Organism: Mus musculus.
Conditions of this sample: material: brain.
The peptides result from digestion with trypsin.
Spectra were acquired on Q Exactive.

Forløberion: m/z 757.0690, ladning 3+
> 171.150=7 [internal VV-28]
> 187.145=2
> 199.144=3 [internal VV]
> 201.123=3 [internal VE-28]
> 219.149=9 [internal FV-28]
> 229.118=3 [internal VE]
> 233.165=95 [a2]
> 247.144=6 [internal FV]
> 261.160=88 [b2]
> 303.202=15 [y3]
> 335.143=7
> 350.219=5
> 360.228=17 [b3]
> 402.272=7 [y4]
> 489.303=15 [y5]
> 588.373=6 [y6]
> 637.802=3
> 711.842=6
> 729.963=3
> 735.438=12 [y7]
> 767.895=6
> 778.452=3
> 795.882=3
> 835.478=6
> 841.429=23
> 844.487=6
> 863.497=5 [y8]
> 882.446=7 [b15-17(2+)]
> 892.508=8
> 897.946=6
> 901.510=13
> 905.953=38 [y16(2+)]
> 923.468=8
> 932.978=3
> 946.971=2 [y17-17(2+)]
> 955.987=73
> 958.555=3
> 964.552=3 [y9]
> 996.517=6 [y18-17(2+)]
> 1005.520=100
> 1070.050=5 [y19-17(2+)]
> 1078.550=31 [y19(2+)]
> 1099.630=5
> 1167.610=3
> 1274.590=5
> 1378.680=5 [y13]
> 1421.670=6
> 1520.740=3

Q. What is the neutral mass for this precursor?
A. By the relation M = (m/z − 1.00728) × 3, M is 2268.185 Da.

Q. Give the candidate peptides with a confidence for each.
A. IFVVEFRPDSDTQFVSVGVK - 99%

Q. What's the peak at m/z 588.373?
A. m/z 588.373: y6, the last 6 residues (VSVGVK), charge 1+.

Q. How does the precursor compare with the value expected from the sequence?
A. Error +2.7 ppm vs. calculated m/z 757.0670.

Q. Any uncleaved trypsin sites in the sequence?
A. Count: 0.

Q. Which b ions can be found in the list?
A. b2 and b3.